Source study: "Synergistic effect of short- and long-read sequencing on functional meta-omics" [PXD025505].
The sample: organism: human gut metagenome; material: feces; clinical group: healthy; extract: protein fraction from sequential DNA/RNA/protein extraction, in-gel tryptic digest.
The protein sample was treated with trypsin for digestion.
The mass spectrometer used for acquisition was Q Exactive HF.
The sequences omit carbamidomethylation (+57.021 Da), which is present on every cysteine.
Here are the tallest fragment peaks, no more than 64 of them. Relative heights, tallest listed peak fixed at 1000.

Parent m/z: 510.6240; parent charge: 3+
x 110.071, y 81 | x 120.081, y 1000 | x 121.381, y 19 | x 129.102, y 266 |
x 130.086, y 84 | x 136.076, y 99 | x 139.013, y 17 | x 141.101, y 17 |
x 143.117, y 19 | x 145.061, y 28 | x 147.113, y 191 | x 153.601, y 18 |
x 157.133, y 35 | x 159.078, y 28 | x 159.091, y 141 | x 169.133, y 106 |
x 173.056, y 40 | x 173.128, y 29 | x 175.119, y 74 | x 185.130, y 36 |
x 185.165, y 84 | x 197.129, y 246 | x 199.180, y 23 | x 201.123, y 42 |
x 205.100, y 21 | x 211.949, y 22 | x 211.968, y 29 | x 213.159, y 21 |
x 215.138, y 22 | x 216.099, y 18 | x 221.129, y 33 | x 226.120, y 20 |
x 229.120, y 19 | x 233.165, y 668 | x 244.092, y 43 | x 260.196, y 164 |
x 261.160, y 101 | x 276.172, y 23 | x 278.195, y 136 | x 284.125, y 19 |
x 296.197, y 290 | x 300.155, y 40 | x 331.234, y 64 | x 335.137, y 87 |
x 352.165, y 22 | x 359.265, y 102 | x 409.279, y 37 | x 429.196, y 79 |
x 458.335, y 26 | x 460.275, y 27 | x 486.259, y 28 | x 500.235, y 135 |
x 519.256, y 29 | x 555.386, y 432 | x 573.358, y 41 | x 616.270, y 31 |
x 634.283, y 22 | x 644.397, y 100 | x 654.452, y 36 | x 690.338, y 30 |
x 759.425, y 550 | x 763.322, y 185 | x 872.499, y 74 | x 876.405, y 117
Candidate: DGAFKDEIVPVVIK
Reliability: 99%
PTMs: none
Molecular formula: C71H116N16O21
Calculated mass: 1528.8501 Da
Precursor mass error: +0.0 ppm
Fragment annotation: 120.081 imm. F; 129.102 y1-H2O; 130.086 y1-NH3; 145.061 a2; 147.113 y1; 169.133 internal VP-CO; 173.056 b2; 185.165 internal IV-CO; 197.129 internal VP; 213.159 internal IV; 216.099 a3; 244.092 b3; 260.196 y2; 276.172 internal FK; 278.195 y5++; 296.197 internal VPV; 359.265 y3; 409.279 internal IVPV; 458.335 y4; 486.259 internal KDEI; 519.256 b5; 555.386 y5; 616.270 b6-H2O; 634.283 b6; 654.452 y6; 763.322 b7; 876.405 b8